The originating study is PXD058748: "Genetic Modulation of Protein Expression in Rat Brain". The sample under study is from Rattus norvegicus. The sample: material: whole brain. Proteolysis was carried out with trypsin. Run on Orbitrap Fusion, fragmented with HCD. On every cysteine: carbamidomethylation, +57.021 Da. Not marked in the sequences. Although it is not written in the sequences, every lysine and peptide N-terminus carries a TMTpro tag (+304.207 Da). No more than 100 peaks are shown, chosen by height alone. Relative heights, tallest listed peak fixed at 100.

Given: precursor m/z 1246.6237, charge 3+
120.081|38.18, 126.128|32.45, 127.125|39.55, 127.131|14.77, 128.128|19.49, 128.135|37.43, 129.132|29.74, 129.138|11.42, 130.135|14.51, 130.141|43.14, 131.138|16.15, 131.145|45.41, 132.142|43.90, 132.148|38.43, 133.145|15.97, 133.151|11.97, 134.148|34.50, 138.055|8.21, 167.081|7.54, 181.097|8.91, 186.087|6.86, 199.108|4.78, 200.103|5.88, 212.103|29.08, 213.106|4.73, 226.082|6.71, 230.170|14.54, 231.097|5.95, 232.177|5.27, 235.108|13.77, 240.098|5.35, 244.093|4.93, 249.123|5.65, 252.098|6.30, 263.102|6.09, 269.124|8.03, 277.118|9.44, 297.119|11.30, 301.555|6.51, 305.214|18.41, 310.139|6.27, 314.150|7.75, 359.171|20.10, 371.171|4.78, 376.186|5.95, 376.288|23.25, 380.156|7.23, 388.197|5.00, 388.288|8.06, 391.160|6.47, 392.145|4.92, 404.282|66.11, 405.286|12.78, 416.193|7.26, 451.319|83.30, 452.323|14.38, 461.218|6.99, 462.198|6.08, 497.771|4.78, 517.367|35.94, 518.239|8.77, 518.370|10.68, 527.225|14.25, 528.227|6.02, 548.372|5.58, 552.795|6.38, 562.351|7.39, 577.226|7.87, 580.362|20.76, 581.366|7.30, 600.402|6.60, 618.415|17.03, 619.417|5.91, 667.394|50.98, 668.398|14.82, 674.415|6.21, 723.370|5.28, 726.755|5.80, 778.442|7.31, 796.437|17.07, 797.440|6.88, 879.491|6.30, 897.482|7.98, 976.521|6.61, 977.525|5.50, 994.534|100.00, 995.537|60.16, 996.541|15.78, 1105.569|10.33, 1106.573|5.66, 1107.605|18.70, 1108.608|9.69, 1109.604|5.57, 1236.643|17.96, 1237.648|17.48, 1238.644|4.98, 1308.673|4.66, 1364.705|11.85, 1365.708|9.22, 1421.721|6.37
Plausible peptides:
1) VLTCTDLEQGPNFFLDFENAQPTESEK (prob. 99%)
Modifications: only the fixed ones; Formula: C153[13C]14H255N35[15N]4O55S; Theoretical neutral mass: 3736.8428 Da; Mass error: +1.7 ppm; Explained intensity: 77%; Cleavages seen: 15 of 26; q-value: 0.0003; Residues the ladder does not order: D6-L7, P11-Q21
Matched peaks:
imm. F 120.081
tag reporter 126.128
tag reporter 127.125
tag reporter 127.131
tag reporter 128.128
tag reporter 128.135
tag reporter 129.132
tag reporter 129.138
tag reporter 130.135
tag reporter 130.141
tag reporter 131.138
tag reporter 131.145
tag reporter 132.142
tag reporter 132.148
tag reporter 133.145
tag reporter 133.151
tag reporter 134.148
int PT-H2O 181.097
int QG 186.087
int PT 199.108
int AQ 200.103
int PN 212.103
int PN 13C 213.106
int EN-H2O 226.082
int TE 231.097
int DF-CO 235.108
int EN 244.093
int FE-CO 249.123
int DF 263.102
int GPN 269.124
int FE 277.118
tag ion 305.214
int PNF 359.171
int FLD 376.186
a1 376.288
int FEN 391.160
int DFE 392.145
b1 404.282
b1 13C 405.286
int GPNF 416.193
y1 451.319
y1 13C 452.323
int FENA 462.198
y6^2 497.771
b2 517.367
b2 13C 518.370
y7-H2O^2 552.795
y2-H2O 562.351
y2 580.362
y2 13C 581.366
b3-H2O 600.402
b3 618.415
b3 13C 619.417
y3 667.394
y3 13C 668.398
b4 778.442
y4 796.437
y4 13C 797.440
b5 879.491
y5 897.482
y7-NH3 1105.569
y7-NH3 13C 1106.573
b7 1107.605
b7 13C 1108.608
b7 13C2 1109.604
b8 1236.643
b8 13C 1237.648
b8 13C2 1238.644
b9 1364.705
b9 13C 1365.708
b10 1421.721